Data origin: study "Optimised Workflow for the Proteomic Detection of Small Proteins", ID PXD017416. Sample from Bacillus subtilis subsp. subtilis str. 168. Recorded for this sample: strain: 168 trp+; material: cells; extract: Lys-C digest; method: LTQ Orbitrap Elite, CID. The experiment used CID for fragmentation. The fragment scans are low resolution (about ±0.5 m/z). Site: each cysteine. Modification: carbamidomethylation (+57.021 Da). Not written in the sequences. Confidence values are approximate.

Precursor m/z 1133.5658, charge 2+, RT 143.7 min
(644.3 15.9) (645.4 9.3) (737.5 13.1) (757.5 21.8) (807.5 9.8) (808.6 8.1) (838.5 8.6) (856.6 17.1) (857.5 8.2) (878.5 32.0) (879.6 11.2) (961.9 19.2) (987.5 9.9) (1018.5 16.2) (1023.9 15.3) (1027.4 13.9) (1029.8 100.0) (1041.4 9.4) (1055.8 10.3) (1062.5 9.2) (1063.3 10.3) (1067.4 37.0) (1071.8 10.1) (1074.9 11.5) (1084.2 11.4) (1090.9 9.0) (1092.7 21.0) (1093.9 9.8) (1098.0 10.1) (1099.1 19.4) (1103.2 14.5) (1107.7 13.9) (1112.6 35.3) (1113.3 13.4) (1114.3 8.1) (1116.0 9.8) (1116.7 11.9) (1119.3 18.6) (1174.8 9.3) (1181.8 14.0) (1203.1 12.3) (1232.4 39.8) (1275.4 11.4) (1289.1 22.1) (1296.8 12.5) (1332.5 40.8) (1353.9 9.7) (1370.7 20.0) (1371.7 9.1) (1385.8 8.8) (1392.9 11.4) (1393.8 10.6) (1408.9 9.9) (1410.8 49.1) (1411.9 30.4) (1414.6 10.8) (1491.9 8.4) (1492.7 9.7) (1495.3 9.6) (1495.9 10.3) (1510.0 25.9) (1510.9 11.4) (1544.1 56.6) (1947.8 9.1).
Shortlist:
1. [+43.0058]-GMLGANGIVGGGFTLACGSALTAK, probability 0.90
Molecular formula: C96H160N28O31S2 | Calculated mass: 2265.1246 Da | Precursor mass error: -3.3 ppm | Explained intensity: 28% | Bond coverage: 8 of 23 | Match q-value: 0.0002 | Protein match: Acetoin:2,6-dichlorophenolindophenol oxidoreductase subunit alpha (acoA, O31404) | Protein positions: 116-139 | Stretches of unproven order: G1-G7, G12-F13, T14-L15, C17-K24
Ions assigned:
807.5	y8
878.5	y9
1092.7	y11
1296.8	y13
1353.9	y14
1410.8	y15
1510.0	y16
644.3	b7
757.5	b8
856.6	b9
1491.9	y16-H2O
838.5	b9-H2O
1370.7	b15-H2O
857.5	b9 13C
879.6	y9 13C
1411.9	y15 13C
1510.9	y16 13C